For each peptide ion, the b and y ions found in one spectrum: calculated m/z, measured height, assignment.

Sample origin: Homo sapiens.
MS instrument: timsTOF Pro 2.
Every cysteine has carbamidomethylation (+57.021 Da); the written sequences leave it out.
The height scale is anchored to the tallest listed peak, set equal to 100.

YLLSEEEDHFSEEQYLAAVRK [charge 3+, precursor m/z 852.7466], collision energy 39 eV
975.963;100.0 [y16^2] / 846.921;49.6 [y14^2] / 474.785;43.3 [y8^2] / 1040.484;42.6 [y17^2] / 789.407;40.7 [y13^2]
948.562;40.0 [y8] / 1084.000;37.4 [y18^2] / 864.399;36.7 [b7] / 911.442;36.3 [y15^2] / 277.155;35.2 [b2]
473.319;31.9 [y4] / 1197.085;31.9 [y20^2] / 539.306;31.5 [y9^2] / 1140.543;30.7 [y19^2] / 544.357;28.1 [y5]
820.504;27.8 [y7] / 657.441;25.6 [y6] / 720.878;24.1 [y12^2] / 1293.680;23.3 [y11] / 1263.553;18.5 [b10]
1350.585;16.7 [b11] / 868.868;15.9 [b14^2] / 735.356;5.2 [b6]

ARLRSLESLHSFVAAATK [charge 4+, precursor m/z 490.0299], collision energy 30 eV
513.806;100.0 [b9^2] / 625.852;94.1 [b11^2] / 457.264;88.8 [b8^2] / 699.386;67.8 [b12^2] / 707.409;67.3 [y7]
248.160;64.4 [y2] / 319.198;62.0 [y3] / 784.439;62.0 [b14^2] / 390.235;60.5 [y4] / 560.340;57.1 [y6]
461.272;56.6 [y5] / 522.795;56.1 [y10^2] / 819.957;54.6 [b15^2] / 748.920;54.2 [b13^2] / 582.336;52.7 [b10^2]
413.748;45.8 [b7^2] / 794.441;37.5 [y8]

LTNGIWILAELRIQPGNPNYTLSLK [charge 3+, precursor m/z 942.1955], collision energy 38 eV
838.467;100.0 [y7] / 602.322;98.1 [y11^2] / 1070.610;76.1 [y19^2] / 1163.650;66.9 [y20^2] / 857.486;65.6 [y15^2]
347.229;57.7 [y3] / 922.007;54.6 [y16^2] / 1111.615;54.6 [b10] / 1014.068;52.1 [y18^2] / 957.526;50.9 [y17^2]
1203.637;47.9 [y11]

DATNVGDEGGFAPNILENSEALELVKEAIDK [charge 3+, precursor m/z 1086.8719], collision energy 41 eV
501.230;100.0 [b5] / 1379.693;82.5 [y26^2] / 288.119;77.1 [b3] / 900.983;76.5 [y16^2] / 1293.668;69.3 [y24^2]
844.441;68.7 [y15^2] / 802.321;66.3 [b8] / 1172.126;63.2 [y21^2] / 673.279;60.3 [b7] / 1200.636;56.6 [y22^2]
915.551;49.4 [y8] / 558.252;46.4 [b6] / 1229.147;45.8 [y23^2] / 1063.433;44.6 [b11] / 402.162;44.0 [b4]
703.398;44.0 [y6] / 1429.227;40.4 [y27^2] / 1098.592;33.7 [y20^2] / 859.343;32.5 [b9] / 1351.182;28.9 [y25^2]
802.467;25.9 [y7] / 1486.248;24.7 [y28^2] / 1063.073;24.1 [y19^2] / 1014.547;21.1 [y18^2] / 1134.470;16.3 [b12]
916.364;12.6 [b10]

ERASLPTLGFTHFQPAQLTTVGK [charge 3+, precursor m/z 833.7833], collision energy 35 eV
729.380;100.0 [b13^2] / 663.862;79.9 [y12^2] / 1107.599;51.0 [y21^2] / 463.259;50.0 [b9^2] / 1042.589;47.4 [y10]
972.023;42.3 [y18^2] / 1310.685;30.9 [b12] / 1072.579;29.4 [b10] / 654.357;28.9 [b6] / 557.304;26.8 [b5]
816.431;25.8 [y15^2] / 914.531;25.3 [y9] / 1173.626;24.2 [b11] / 444.220;23.7 [b4] / 1189.658;19.1 [y11]
755.405;9.8 [b7] / 1574.833;4.6 [y14]

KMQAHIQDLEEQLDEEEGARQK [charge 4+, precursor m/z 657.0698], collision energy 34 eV
476.737;100.0 [b8^2] / 726.351;83.9 [b12^2] / 946.459;71.8 [y8] / 559.331;60.5 [y5] / 355.194;56.4 [b6^2]
662.322;56.4 [b11^2] / 533.279;54.8 [b9^2] / 597.800;53.2 [b10^2] / 952.467;52.4 [b8] / 419.224;51.2 [b7^2]
596.297;45.6 [b5] / 531.247;42.7 [y9^2] / 688.374;41.1 [y6] / 716.339;39.9 [y12^2] / 837.402;39.9 [y14^2]
344.690;39.5 [y6^2] / 502.310;38.7 [y4] / 709.381;38.7 [b6] / 1061.486;37.5 [y9] / 1062.481;37.1 [b18^2]
837.440;36.7 [b7] / 1183.565;36.3 [y20^2] / 817.416;35.9 [y7] / 388.201;34.7 [b3] / 840.406;31.9 [b14^2]
958.945;29.4 [y16^2] / 782.893;27.8 [b13^2] / 1194.594;23.8 [b10] / 1065.551;22.2 [b9] / 1174.570;19.4 [y10]
431.272;10.1 [y3] / 459.238;10.1 [b4] / 894.916;4.0 [y15^2]

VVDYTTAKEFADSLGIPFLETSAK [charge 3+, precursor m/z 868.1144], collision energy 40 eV
892.477;100.0 [y8] / 1062.583;32.6 [y10] / 1202.600;23.5 [y22^2] / 962.507;20.8 [y18^2] / 613.309;20.5 [b11^2]
670.822;20.4 [b12^2] / 750.367;19.8 [b7] / 1013.031;19.6 [y19^2] / 406.230;19.5 [y4] / 770.880;19.5 [b14^2]
503.284;17.7 [y9^2] / 799.391;17.4 [b15^2] / 477.234;16.4 [b4] / 1427.669;16.2 [b13] / 689.367;15.6 [y13^2]
904.459;15.2 [b17^2] / 577.790;14.6 [b10^2] / 855.933;14.6 [b16^2] / 578.282;14.4 [b5] / 446.742;14.1 [y8^2]
1193.097;14.1 [b22^2] / 218.150;13.0 [y2] / 535.272;12.6 [y5] / 1005.562;11.5 [y9] / 648.356;11.2 [y6]
714.338;10.7 [b13^2] / 1145.086;10.3 [y21^2] / 1340.637;10.1 [b12] / 1252.134;10.0 [y23^2] / 1007.504;8.5 [b9]
795.425;7.7 [y7] / 1154.573;7.7 [b10] / 1597.774;7.4 [b15] / 1063.554;7.1 [y20^2] / 1262.699;7.0 [y12]
631.853;6.8 [y12^2] / 1175.667;6.2 [y11] / 1595.832;6.2 [y15] / 679.330;5.2 [b6] / 1448.763;4.8 [y14]
1377.726;4.6 [y13] / 1225.610;4.3 [b11]

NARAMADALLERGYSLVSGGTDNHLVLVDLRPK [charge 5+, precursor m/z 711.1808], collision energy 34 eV
866.944;100.0 [b16^2] / 860.971;75.2 [y16^2] / 810.402;61.1 [b15^2] / 916.478;44.2 [b17^2] / 513.351;36.4 [y4]
817.455;30.2 [y15^2] / 840.530;24.5 [y7] / 730.330;20.6 [b7] / 910.505;20.2 [y17^2] / 628.378;19.8 [y5]
709.909;19.5 [y12^2] / 727.446;18.8 [y6] / 959.994;18.1 [b18^2] / 457.729;15.4 [b9^2] / 939.599;15.3 [y8]
342.188;14.9 [b3] / 656.843;14.2 [b12^2] / 685.354;13.3 [b13^2] / 401.187;12.9 [b8^2] / 967.047;12.9 [y18^2]
365.669;12.7 [b7^2] / 766.886;12.5 [b14^2] / 514.271;12.1 [b10^2] / 914.451;12.0 [b9] / 801.367;11.1 [b8]
1017.015;11.1 [b20^2] / 760.433;10.3 [y13^2] / 400.267;10.2 [y3] / 1027.535;9.4 [b10] / 1052.683;9.1 [y9]
544.266;8.0 [b5] / 615.303;8.0 [b6] / 788.944;7.6 [y14^2] / 578.793;7.3 [b11^2] / 988.505;6.0 [b19^2]
1250.604;5.8 [b24^2] / 1189.742;5.4 [y10] / 652.396;5.1 [y11^2] / 1182.074;0.9 [b23^2]

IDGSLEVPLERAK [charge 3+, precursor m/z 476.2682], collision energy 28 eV
713.430;100.0 [y6] / 599.843;72.5 [y11^2] / 503.294;59.0 [y4] / 812.499;51.2 [y7] / 374.251;50.0 [y3]
357.219;48.4 [y6^2] / 657.357;42.1 [y12^2] / 471.274;35.8 [y8^2] / 615.298;32.7 [b6] / 616.378;29.5 [y5]
941.541;26.0 [y8] / 714.367;24.0 [b7] / 1054.625;16.9 [y9] / 1280.684;3.5 [b12]

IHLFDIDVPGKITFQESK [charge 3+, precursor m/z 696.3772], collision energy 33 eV
862.972;100.0 [b15^2] / 617.346;93.7 [y11^2] / 618.343;74.1 [b11^2] / 567.811;71.5 [y10^2] / 674.885;67.1 [b12^2]
953.509;60.1 [b8] / 852.446;58.3 [y7] / 490.774;55.7 [y8^2] / 918.991;54.4 [y16^2] / 251.150;51.3 [b2]
234.145;46.8 [y2] / 1134.615;40.5 [y10] / 854.441;37.4 [b7] / 364.234;36.1 [b3] / 1107.583;35.4 [b10]
927.493;31.0 [b16^2] / 739.362;13.9 [y6]

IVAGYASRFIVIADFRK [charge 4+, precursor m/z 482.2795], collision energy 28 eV
450.282;100.0 [y3] / 821.957;99.3 [y14^2] / 848.499;79.6 [y7] / 749.430;59.9 [y6] / 636.346;59.1 [y5]
965.520;58.4 [b9] / 303.214;25.3 [y2]